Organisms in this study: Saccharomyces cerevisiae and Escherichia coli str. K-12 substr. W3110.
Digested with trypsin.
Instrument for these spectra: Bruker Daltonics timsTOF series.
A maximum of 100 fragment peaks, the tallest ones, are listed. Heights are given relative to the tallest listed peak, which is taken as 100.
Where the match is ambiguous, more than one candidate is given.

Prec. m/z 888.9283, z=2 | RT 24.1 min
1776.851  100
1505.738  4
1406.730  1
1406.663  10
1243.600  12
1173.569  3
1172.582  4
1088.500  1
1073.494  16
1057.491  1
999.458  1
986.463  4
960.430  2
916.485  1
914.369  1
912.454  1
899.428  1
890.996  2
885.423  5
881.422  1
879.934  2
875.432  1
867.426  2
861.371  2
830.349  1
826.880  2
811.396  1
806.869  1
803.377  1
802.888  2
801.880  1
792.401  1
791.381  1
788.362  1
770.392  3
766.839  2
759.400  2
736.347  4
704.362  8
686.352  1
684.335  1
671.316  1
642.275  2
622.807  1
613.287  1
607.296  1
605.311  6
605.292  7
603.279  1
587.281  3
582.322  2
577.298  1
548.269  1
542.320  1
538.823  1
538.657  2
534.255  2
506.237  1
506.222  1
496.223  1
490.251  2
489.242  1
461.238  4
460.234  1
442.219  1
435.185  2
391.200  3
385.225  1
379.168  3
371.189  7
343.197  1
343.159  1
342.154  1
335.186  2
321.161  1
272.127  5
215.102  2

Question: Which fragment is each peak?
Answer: p = 1776.851 | y9 = 1073.494 | y11 = 1243.600 | y12 = 1406.663 | b7 = 704.362 | b4 = 371.189 | b6 = 605.292 | b3 = 272.127 | y7 = 885.423 | y13 = 1505.738 | y8 = 986.463 | y10 = 1172.582 | b6-H2O = 587.281 | y6 = 770.392 | b5 = 534.255 | y7-H2O = 867.426 | p-H2O^2 = 879.934 | b8 = 791.381 | a6 = 577.298 | a4 = 343.197 | y3 = 385.225 | y14-H2O^2 = 801.880 | b7-H2O = 686.352 | b15-H2O^2 = 806.869

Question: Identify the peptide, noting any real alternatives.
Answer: GVDVYAVSTDTHFTHK (confident)

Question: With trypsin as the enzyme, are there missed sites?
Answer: No missed cleavages.